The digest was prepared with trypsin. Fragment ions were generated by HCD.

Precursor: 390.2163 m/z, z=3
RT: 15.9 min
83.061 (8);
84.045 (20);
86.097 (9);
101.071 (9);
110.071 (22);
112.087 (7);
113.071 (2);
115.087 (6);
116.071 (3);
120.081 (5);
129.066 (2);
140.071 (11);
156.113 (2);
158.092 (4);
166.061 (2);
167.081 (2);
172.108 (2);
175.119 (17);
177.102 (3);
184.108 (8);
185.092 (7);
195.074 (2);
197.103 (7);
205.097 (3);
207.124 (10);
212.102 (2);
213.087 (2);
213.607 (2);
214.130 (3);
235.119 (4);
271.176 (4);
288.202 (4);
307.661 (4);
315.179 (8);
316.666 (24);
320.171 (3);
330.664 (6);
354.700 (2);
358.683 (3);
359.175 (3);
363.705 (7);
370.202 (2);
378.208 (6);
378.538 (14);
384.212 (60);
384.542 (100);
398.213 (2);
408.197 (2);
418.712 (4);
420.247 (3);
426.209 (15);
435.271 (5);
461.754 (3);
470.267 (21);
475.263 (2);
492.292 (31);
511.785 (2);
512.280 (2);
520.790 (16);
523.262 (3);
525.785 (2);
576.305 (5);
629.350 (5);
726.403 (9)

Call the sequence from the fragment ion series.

The neutral mass is 1167.627 Da for the 3+ precursor at m/z 390.2163.

y series, reading in from the C-terminus, initial value water plus a proton (19.018):
y1 175.119: +156.101 = R
y2 288.202: +113.083 = L/I
y3 435.271: +147.069 = F
y4 492.292: +57.021 = G
y5 629.350: +137.058 = H
y6 726.403: +97.053 = P
From: last y ion; to: whole peptide (MH+); difference: 442.23 = an unresolved gap

Result: {442.23}PHGFLR, incomplete where a mass is shown. Each L may be isoleucine.

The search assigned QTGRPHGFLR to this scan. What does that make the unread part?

The gap of 442.23 is QTGR, calculated 442.229.
Calculated mass 1167.626 Da; observed 1167.627 Da.

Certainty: 99%
Marked peaks: imm. Q-NH3 84.045; imm. L/I 86.097; a1 101.071; imm. H 110.071; imm. R-NH3 112.087; imm. F 120.081; y1-NH3 158.092; y1 175.119; int GF-CO 177.102; int GF 205.097; int PH-CO 207.124; b2-H2O 212.102; b2-NH3 213.087; b4-NH3^2 213.607; int GR 214.130; int PH 235.119; y2-NH3 271.176; y2 288.202; y5^2 315.179; b6-NH3^2 330.664; b7-H2O^2 358.683; b7-NH3^2 359.175; y6^2 363.705; p-H2O^3 384.212; p-NH3^3 384.542; b4-NH3 426.209; y3 435.271; y8-NH3^2 461.754; y8^2 470.267; y4-NH3 475.263; y4 492.292; y9-H2O^2 511.785; y9-NH3^2 512.280; y9^2 520.790; b5-NH3 523.262; y5 629.350; y6 726.403